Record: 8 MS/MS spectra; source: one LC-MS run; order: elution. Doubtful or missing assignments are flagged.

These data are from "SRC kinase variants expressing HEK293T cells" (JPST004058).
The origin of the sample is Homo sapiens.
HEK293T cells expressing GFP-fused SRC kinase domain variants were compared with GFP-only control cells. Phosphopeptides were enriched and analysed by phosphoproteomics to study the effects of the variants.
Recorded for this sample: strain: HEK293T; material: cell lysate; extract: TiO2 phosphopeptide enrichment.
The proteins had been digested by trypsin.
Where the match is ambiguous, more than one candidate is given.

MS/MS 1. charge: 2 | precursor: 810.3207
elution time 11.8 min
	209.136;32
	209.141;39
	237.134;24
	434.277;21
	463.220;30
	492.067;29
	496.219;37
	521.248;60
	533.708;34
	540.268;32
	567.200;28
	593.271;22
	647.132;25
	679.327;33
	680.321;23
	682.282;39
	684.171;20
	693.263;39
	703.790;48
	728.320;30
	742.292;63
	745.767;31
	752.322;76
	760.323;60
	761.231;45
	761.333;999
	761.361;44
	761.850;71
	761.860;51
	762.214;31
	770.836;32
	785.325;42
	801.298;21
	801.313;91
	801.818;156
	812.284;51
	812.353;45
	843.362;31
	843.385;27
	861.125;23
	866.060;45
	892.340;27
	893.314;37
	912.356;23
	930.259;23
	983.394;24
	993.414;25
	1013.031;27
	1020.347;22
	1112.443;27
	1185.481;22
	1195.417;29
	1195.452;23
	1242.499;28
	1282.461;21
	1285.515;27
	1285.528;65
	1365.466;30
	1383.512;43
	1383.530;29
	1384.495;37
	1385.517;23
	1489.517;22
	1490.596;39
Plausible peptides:
- HVTSNAS[Phospho]DSESSYR (prob. 65%)
- HVTSNASDSESS[Phospho]YR (prob. 10%)
- HVTSNASDS[Phospho]ESSYR (prob. 10%)
- HVTSNASDSES[Phospho]SYR (prob. 10%)
Species: Homo sapiens
Peak annotations, taking the likeliest candidate: 728.320 -> y6, 843.362 -> y7, 1383.512 -> y12, 237.134 -> b2, 1195.417 -> b11, 1282.461 -> b12, 912.356 -> y8-H3PO4, 983.394 -> y9-H3PO4, 1285.528 -> y12-H3PO4, 521.248 -> b5-H2O, 593.271 -> b6-NH3, 679.327 -> b7-H3PO4, 209.141 -> a2, 761.333 -> precursor-H3PO4++, 801.313 -> precursor-H2O++, 801.818 -> precursor-NH3++

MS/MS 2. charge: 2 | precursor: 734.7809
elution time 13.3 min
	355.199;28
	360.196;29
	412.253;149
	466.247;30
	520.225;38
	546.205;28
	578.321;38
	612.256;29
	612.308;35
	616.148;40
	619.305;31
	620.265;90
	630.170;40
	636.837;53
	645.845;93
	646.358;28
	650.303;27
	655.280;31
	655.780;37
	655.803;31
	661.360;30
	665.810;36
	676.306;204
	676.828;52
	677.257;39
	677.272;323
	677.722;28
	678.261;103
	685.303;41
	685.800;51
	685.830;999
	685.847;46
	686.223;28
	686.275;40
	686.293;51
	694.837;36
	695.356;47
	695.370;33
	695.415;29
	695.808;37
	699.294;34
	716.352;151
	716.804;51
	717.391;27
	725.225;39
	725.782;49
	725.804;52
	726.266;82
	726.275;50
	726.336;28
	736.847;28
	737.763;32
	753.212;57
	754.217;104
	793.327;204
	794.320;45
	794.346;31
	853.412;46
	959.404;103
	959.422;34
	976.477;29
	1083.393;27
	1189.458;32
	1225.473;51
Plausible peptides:
- DPY[Phospho]C[Carbamidomethyl]HPVC[Carbamidomethyl]ANR (prob. 99%)
Chemical formula: C57H86N19O21PS2
Species: Homo sapiens
Peak annotations: 360.196 -> y3, 520.225 -> y4, 619.305 -> y5, 716.352 -> y6, 853.412 -> y7, 677.272 -> y10++, 616.148 -> b4, 753.212 -> b5, 685.800 -> precursor-H3PO4++, 725.782 -> precursor-H2O++, 726.266 -> precursor-NH3++

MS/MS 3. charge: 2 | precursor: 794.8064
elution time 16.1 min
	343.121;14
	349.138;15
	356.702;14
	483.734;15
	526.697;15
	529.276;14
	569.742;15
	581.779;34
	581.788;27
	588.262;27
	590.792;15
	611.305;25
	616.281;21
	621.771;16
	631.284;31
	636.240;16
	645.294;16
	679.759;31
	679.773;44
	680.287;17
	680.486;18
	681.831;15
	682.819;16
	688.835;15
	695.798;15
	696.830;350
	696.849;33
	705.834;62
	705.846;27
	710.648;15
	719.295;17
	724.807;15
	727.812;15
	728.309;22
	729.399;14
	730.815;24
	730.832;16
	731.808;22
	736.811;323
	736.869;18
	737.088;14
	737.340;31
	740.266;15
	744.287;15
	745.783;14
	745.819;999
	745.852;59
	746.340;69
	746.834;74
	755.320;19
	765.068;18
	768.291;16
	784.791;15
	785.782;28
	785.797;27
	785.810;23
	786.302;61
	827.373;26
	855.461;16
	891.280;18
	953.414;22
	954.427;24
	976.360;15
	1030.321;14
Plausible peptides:
- TESGY[Phospho]GSESS[Phospho]LRR (prob. 60%)
- TESGY[Phospho]GSES[Phospho]SLRR (prob. 15%)
- TESGYGS[Phospho]ESS[Phospho]LRR (prob. 10%)
Species: Homo sapiens
Peak annotations, taking the likeliest candidate: 611.305 -> y4, 827.373 -> y6, 636.240 -> y10++, 679.759 -> y11++, 744.287 -> y12++, 891.280 -> b8, 729.399 -> y6-H3PO4, 953.414 -> y8-H2O, 745.819 -> precursor-H3PO4++, 785.797 -> precursor-H2O++, 786.302 -> precursor-NH3++

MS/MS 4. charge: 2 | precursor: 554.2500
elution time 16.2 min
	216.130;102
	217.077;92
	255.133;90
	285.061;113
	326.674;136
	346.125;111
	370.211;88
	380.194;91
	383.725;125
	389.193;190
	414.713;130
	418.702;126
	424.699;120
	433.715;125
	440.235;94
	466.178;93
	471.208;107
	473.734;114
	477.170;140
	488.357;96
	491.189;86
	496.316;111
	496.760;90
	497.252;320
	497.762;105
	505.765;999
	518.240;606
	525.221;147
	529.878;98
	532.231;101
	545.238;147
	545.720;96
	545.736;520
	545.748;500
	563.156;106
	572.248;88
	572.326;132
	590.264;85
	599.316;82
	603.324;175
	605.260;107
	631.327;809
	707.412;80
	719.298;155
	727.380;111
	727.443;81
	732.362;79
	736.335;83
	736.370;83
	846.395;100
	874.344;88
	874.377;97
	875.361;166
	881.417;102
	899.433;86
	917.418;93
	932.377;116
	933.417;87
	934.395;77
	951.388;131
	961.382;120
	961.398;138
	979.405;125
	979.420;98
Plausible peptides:
- RTMEIY[Phospho]SK (prob. 99%)
Chemical formula: C44H75N12O17PS
Species: Homo sapiens
Peak annotations: 477.170 -> y3, 590.264 -> y4, 719.298 -> y5, 951.388 -> y7, 389.193 -> b3, 518.240 -> b4, 631.327 -> b5, 874.344 -> b6, 961.382 -> b7, 572.248 -> y4-H2O, 603.324 -> a5, 545.238 -> precursor-H2O++, 545.736 -> precursor-NH3++

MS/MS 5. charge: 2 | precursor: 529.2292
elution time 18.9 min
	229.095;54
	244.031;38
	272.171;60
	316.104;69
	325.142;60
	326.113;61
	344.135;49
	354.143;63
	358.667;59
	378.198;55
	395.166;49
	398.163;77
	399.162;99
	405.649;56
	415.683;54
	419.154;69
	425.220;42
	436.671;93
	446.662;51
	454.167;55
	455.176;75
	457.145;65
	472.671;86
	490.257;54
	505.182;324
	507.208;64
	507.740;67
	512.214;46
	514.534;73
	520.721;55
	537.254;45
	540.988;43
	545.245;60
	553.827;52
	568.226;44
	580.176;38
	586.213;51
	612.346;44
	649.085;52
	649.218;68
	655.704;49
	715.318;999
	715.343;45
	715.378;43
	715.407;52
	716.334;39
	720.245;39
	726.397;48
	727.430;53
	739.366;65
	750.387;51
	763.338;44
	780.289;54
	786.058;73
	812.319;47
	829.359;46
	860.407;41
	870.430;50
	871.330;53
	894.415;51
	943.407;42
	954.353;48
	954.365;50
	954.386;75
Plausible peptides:
- NNNPLY[Phospho]SR (prob. 98%)
Chemical formula: C41H65N14O17P
Species: Homo sapiens
Peak annotations: 505.182 -> y3, 715.318 -> y5, 829.359 -> y6, 943.407 -> y7, 229.095 -> b2, 326.113 -> b3-NH3, 520.721 -> precursor-NH3++

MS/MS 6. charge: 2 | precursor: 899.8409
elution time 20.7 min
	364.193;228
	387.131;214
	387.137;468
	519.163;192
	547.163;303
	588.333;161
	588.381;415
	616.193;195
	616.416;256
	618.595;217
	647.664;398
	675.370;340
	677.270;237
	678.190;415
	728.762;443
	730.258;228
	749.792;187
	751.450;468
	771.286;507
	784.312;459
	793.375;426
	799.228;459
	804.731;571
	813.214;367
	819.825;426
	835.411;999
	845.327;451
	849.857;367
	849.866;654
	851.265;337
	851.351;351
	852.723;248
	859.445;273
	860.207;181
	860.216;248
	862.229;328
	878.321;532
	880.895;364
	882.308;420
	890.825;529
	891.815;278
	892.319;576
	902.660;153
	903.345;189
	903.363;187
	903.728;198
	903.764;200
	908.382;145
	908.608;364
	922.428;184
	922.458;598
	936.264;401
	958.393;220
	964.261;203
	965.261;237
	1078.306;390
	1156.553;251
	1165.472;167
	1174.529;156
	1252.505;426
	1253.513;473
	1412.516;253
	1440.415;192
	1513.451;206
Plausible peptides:
- C[Carbamidomethyl]PEC[Carbamidomethyl]SY[Phospho]SC[Carbamidomethyl]SSAAALR (prob. 90%)
Chemical formula: C67H108N21O29PS3
Species: Homo sapiens
Peak annotations: 675.370 -> y7, 835.411 -> y8, 922.428 -> y9, 1165.472 -> y10, 1252.505 -> y11, 1412.516 -> y12, 771.286 -> y13++, 819.825 -> y14++, 387.131 -> b3, 547.163 -> b4, 964.261 -> b7, 1440.415 -> b12, 616.193 -> b5-H2O, 936.264 -> a7, 890.825 -> precursor-H2O++, 965.261 -> b7 13C, 1253.513 -> y11 13C

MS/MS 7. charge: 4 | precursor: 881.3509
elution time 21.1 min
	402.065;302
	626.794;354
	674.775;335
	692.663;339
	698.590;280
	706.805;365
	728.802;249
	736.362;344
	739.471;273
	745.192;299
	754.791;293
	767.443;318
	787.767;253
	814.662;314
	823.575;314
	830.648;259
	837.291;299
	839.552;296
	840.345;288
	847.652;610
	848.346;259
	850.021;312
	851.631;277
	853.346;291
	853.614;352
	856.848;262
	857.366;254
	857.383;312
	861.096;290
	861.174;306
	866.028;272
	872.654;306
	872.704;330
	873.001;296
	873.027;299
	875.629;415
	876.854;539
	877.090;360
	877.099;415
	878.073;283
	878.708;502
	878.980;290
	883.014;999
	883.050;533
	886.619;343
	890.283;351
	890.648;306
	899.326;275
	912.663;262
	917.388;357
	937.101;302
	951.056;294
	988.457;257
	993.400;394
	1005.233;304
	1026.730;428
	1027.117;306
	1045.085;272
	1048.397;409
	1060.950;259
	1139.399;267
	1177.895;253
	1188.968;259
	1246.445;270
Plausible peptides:
- EGEETEGSEEDDKENDKTEEM[Oxidation]PNDS[Phospho]VLENK (prob. 25%)
- EGEETEGS[Phospho]EEDDKENDKTEEM[Oxidation]PNDSVLENK (prob. 15%)
- EGEET[Phospho]EGSEEDDKENDKTEEM[Oxidation]PNDSVLENK (prob. 10%)
Peak annotations, taking the likeliest candidate: 1026.730 -> y26+++, 1045.085 -> b27+++, 856.848 -> precursor-H3PO4++++, 876.854 -> precursor-H2O++++, 877.090 -> precursor-NH3++++, 877.099 -> precursor-H2O++++ 13C

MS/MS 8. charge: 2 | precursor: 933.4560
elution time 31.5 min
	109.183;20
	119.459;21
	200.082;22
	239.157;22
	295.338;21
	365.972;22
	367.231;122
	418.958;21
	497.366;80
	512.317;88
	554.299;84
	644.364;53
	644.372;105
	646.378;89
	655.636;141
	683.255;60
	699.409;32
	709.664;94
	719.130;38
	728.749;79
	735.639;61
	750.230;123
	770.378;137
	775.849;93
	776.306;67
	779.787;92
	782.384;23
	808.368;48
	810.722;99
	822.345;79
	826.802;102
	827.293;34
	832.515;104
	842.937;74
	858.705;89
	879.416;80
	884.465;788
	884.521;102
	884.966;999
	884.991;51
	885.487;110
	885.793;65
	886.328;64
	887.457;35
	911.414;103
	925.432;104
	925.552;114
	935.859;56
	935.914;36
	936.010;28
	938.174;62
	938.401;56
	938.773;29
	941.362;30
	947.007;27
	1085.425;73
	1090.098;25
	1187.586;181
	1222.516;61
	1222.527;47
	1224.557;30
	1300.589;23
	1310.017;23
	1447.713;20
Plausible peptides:
- IRLES[Phospho]EEEGVPSTAIR (prob. 90%)
Chemical formula: C75H129N22O31P
Species: Homo sapiens
Peak annotations: 644.372 -> y6, 1187.586 -> y11, 512.317 -> b4, 808.368 -> b6, 1222.527 -> b10, 884.465 -> precursor-H3PO4++, 884.966 -> precursor-H3PO4++ 13C